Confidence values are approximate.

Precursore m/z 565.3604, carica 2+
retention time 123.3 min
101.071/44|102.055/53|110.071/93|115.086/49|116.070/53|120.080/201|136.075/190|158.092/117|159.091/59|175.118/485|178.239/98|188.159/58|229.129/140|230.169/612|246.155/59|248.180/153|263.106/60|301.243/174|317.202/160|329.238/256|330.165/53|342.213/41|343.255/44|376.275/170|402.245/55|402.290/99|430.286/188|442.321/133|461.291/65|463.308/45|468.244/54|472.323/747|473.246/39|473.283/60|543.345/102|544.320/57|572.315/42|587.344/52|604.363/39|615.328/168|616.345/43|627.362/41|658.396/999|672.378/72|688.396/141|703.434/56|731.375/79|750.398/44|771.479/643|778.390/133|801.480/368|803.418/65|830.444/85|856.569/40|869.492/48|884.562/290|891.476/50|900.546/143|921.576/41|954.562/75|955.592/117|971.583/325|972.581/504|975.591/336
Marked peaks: 175.12 -> y1 +R; 246.16 -> y2 +A; 472.32 -> y4 +LL; 587.34 -> y5 +D; 688.40 -> y6 +T; 801.48 -> y7 +I; 329.24 -> b1 +(tmt)-V; 442.32 -> b2 +I; 658.40 -> b4 +TD; 771.48 -> b5 +L; 884.56 -> b6 +L; 955.59 -> b7 +A; 158.09 -> y1-NH3; 229.13 -> y2-NH3; 342.21 -> y3-NH3; 301.24 -> a1; 856.57 -> a6; 330.17 -> internal ITD; 230.17 -> cleaved tag
Call: (tmt)-VITDLLAR
ID confidence: confident
Other contenders: none
Molecular formula: C48[13C]4H93N12[15N]O14
Explained intensity: 54%
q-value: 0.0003
Source protein: Secernin-2 (SCRN2, A0ABI8AJR8)
Protein positions: 142-149

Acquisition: The sample originates from Felis catus. Sample details: material: kidney cortex. Proteolysis: trypsin. Measured on Orbitrap Fusion Lumos.